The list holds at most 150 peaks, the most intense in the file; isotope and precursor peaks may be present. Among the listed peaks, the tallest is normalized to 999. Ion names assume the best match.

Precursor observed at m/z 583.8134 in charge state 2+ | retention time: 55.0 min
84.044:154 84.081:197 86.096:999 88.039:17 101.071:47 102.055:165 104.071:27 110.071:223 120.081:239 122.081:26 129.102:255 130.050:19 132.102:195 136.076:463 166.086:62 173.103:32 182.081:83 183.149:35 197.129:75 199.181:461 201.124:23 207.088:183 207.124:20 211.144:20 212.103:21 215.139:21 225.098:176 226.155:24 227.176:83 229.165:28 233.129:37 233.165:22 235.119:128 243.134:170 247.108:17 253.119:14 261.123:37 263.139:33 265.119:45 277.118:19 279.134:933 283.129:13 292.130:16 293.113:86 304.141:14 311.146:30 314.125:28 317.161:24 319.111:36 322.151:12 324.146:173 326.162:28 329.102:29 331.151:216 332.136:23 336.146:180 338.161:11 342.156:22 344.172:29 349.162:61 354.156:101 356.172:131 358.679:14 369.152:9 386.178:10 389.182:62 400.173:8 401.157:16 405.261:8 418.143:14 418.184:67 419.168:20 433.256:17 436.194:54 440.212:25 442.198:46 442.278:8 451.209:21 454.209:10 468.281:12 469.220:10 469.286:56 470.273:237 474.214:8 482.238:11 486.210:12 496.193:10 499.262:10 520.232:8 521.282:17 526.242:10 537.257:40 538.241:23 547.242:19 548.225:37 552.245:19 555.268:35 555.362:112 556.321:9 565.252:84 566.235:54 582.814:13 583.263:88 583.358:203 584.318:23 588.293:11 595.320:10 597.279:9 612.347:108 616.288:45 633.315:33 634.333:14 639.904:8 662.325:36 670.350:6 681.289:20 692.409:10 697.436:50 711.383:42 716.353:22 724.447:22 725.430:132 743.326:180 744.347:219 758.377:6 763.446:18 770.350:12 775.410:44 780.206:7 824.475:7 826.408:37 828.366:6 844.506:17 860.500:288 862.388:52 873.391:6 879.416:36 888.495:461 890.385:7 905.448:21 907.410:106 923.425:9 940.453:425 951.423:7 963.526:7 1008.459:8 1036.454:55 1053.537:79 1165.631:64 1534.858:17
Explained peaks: 182.081 y1; 279.134 y2; 442.198 y3; 711.383 y5; 826.408 y6; 940.453 y7; 1053.537 y8; 227.176 b2; 612.347 b5; 725.430 b6; 888.495 b7; 261.123 y2-H2O; 923.425 y7-NH3; 595.320 b5-NH3; 199.181 a2; 697.436 a6; 860.500 a7; 386.178 internal-NDR; 433.256 internal-RIY; 499.262 internal-INDR; 86.096 immonium L/I; 88.039 immonium D; 136.076 immonium Y
Proposed sequence: IINDRIYPY, confident, 99%
Modifications: none
Formula: C55H83N13O15
Calculated mass: 1165.6132 Da
Error: -0.8 ppm
Share of listed intensity explained: 42%
Cleavages seen: 8 of 8
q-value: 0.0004
Protein: Exostosin-2 (EXT2, Q93063)
Residues: 413-421
Residues the ladder does not order: none

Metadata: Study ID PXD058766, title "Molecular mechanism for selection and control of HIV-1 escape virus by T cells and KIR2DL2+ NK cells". The study covers Homo sapiens and Human immunodeficiency virus 1. Sample details: strain: CD4.221-C*12:02; material: B lymphoblastoid cells; treatment: HIV-1 NL4-3 PolV472A infection; genotype: virus Pol V472A mutant; time: 3 days post infection; extract: HLA class I peptides (W6/32 immunoprecipitation); fraction: even fraction pool. There was no protease digestion in this experiment. Spectrometer: Q Exactive HF.